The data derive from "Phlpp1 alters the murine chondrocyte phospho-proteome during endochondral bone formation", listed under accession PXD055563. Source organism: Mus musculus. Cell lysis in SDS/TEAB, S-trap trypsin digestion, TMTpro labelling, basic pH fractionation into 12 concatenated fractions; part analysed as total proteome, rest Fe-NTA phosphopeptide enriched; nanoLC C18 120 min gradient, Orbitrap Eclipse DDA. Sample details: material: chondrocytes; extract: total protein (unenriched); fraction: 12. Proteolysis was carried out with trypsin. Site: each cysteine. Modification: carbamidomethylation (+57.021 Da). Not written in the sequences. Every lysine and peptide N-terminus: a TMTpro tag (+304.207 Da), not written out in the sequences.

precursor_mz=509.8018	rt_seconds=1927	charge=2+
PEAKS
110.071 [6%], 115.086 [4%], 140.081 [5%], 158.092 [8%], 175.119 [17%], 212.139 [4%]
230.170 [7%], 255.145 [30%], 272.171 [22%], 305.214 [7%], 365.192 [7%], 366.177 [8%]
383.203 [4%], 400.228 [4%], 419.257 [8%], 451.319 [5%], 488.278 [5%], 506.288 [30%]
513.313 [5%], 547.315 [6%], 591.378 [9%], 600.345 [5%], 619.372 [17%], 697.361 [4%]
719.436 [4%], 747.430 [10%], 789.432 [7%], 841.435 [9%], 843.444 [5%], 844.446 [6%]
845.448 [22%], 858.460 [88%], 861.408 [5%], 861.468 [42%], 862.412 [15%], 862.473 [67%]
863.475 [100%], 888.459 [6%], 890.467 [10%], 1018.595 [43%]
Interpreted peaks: y1 +R (175.119); y2 +P (272.171); y4 +AG (400.228); y5 +L (513.313); y6 +S (600.345); b1 +N (419.257); b2 +S (506.288); b3 +L (619.372); b5 +AG (747.430); y1-17 (158.092); y2-17 (255.145); y4-17 (383.203); b2-18 (488.278); a3 (591.378); a5 (719.436); precursor (1018.595); intact tag (305.214)
Leading candidate: NSLAGPR, probability 45%; or NSALGPR, probability 25%
Two adjacent residues could be the other way round.
Observed mass: 1017.589 Da